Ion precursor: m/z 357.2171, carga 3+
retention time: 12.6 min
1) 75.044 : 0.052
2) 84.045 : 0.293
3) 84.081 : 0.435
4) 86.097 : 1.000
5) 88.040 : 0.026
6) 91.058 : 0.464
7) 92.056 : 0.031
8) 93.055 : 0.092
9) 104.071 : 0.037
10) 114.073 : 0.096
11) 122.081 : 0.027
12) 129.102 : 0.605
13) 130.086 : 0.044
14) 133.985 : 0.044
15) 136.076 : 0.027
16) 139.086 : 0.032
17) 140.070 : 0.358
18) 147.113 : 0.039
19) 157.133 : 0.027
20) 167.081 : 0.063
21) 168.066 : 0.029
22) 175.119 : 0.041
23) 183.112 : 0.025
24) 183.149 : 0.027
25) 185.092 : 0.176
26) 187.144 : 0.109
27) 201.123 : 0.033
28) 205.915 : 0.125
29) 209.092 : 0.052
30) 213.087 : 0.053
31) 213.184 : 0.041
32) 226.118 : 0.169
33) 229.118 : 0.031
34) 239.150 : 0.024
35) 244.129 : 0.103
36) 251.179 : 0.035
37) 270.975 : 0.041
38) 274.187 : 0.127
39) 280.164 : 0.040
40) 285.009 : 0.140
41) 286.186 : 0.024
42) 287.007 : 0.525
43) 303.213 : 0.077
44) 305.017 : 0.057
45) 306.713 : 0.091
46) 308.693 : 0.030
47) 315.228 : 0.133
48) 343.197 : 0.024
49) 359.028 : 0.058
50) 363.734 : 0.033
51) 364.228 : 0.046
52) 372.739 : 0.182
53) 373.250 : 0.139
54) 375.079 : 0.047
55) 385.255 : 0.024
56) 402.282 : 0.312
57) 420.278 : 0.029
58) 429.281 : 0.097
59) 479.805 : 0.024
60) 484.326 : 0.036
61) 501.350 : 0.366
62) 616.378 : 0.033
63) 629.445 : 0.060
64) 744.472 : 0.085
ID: [Gln->pyro-Glu]-QTLDKVVRK (prob. 99%)
Mods: cyclisation to pyroglutamate on the N-terminus | Matched intensity: 58% | Cleavages seen: 8 of 8 | Protein's organism: Homo sapiens | Observed mass: 1068.629 Da
What each peak is: 84.05 = a1 | 84.08 = Imm-K-NH3 | 86.10 = Imm-L/I | 88.04 = Imm-D | 129.10 = y1-H2O | 130.09 = y1-NH3 | 147.11 = y1 | 185.09 = a2 | 201.12 = int LD-CO | 213.09 = b2 | 229.12 = int LD | 244.13 = int DK | 251.18 = y4^2+ | 286.19 = y2-NH3 | 303.21 = y2 | 306.71 = y5-NH3^2+ | 315.23 = y5^2+ | 343.20 = int DKV | 363.73 = y6-H2O^2+ | 364.23 = y6-NH3^2+ | 372.74 = y6^2+ | 385.26 = y3-NH3 | 402.28 = y3 | 420.28 = y7-H2O^2+ | 429.28 = y7^2+ | 479.81 = y8^2+ | 484.33 = y4-NH3 | 501.35 = y4 | 629.45 = y5 | 744.47 = y6

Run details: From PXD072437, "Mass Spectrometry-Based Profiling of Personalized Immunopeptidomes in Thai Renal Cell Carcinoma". Material from Homo sapiens was analysed. Sample details: material: kidney tumour tissue; clinical group: renal cell carcinoma; extract: HLA class I immunopeptides (W6/32 immunoprecipitation); fraction: 11. No protease was used to prepare these peptides. Which instrument? Q Exactive HF.